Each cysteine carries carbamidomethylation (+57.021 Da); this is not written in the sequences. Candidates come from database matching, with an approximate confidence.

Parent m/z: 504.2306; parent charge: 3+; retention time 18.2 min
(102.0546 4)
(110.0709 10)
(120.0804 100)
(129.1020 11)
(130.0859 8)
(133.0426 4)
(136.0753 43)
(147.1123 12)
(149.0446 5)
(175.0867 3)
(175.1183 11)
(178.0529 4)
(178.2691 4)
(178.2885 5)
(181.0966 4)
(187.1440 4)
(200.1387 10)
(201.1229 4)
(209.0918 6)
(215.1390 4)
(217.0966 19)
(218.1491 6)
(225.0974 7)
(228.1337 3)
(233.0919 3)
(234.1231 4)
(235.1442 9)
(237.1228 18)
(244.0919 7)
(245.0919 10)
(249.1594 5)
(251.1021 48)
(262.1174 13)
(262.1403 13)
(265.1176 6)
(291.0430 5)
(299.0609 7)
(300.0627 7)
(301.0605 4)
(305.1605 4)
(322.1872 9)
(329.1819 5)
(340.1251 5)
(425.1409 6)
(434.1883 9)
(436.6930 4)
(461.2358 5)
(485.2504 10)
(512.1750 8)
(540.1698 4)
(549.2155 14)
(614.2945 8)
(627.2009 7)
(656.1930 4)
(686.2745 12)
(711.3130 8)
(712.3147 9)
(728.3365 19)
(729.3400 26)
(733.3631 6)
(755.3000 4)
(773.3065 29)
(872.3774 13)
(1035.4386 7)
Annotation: 147.11 [y1]; 262.14 [y2]; 434.19 [y4]; 549.22 [y5]; 686.27 [y6]; 773.31 [y7]; 872.38 [y8]; 436.69 [y8++]; 1035.44 [y9]; 262.12 [b2]; 129.10 [y1-H2O]; 130.09 [y1-NH3]; 755.30 [y7-H2O]; 245.09 [b2-NH3]; 234.12 [a2]; 187.14 [int LT-CO]; 200.14 [int NL-CO]; 215.14 [int LT]; 225.10 [int SH]; 228.13 [int NL]; 237.12 [int TY-CO]; 265.12 [int TY]; 329.18 [int NLT]; 340.13 [int SHD]; 425.14 [int HDGD]; 110.07 [imm(H)]; 120.08 [imm(F)]; 136.08 [imm(Y)]
ID: FNLTYVSHDGDDK 99%
PTMs: none
Monoisotopic mass: 1509.6736 Da
Error: -2.4 ppm
Intensity explained: 56%
Cleavages seen: 9 of 12
Protein: Threonine--tRNA ligase 1, cytoplasmic (TARS1, P26639)
Protein positions: 571-583
Residues whose order the peaks leave open: F1-N2, L3-T4, G10-D11

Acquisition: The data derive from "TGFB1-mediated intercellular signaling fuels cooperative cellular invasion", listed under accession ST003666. The sample analysed here came from Homo sapiens. The protein sample was treated with trypsin for digestion. The measurements used Thermo Orbitrap Fusion Lumos Tribrid as the mass spectrometer and HCD for fragmentation.